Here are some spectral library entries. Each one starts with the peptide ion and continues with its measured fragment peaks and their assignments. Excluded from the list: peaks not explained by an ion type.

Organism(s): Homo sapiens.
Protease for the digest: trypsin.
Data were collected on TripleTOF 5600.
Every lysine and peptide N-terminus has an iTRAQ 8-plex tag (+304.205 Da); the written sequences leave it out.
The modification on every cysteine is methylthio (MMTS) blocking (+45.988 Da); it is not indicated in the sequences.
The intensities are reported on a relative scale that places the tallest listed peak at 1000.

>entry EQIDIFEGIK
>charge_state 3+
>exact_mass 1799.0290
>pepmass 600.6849
434.258,322 b1;451.316,1000 y1;562.310,290 b2;564.391,129 y2;621.429,267 y3;
675.404,193 b3;732.464,97 y4-H2O;750.473,193 y4;790.414,549 b4;897.527,82 y5;
903.502,258 b5
//
Reliability: confident

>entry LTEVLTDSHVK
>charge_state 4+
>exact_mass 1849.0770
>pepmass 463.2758
110.073,479 H immonium;225.098,242 internal SH;231.100,194 internal TE;305.212,378 whole tag;390.296,112 a1;
418.299,870 b1;441.173,114 internal TDSH;451.317,1000 y1;501.337,416 b2-H2O;519.341,210 b2;
550.391,288 y2;648.387,350 b3;747.463,140 b4;774.484,94 y4;1103.639,149 y7
//
Reliability: confident